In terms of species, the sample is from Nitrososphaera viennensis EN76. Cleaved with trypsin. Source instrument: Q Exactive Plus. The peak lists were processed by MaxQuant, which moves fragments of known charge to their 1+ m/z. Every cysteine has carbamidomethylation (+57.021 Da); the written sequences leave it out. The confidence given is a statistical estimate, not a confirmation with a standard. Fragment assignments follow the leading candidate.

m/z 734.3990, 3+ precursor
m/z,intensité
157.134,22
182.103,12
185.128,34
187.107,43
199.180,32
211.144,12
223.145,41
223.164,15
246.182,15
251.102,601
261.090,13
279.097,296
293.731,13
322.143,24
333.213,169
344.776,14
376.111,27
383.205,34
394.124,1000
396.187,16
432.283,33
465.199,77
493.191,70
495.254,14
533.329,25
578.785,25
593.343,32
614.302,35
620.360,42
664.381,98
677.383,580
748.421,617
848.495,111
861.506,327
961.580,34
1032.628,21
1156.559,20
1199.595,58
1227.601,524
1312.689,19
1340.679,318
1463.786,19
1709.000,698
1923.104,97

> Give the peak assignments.
- y2, 246.182
- y3, 333.213
- y4, 432.283
- y5, 533.329
- y6, 620.360
- y7, 677.383
- y8, 748.421
- y9, 861.506
- y17, 1709.000
- y19, 1923.104
- b2, 279.097
- b3, 394.124
- b4, 493.191
- b10, 1156.559
- b10 2+, 578.785
- b11, 1227.601
- b11 2+, 614.302
- b12, 1340.679
- b2-H2O, 261.090
- b3-H2O, 376.111
- a2, 251.102
- a4, 465.199
- a12, 1312.689
- internal IA-CO, 157.134
- internal IA, 185.128
- internal VS, 187.107
- internal PI, 211.144
- internal PER, 383.205
- internal PERPI, 593.343
- internal PERPIA, 664.381

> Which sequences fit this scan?
DYDVPERPIAAILAGSTVSVK (99%)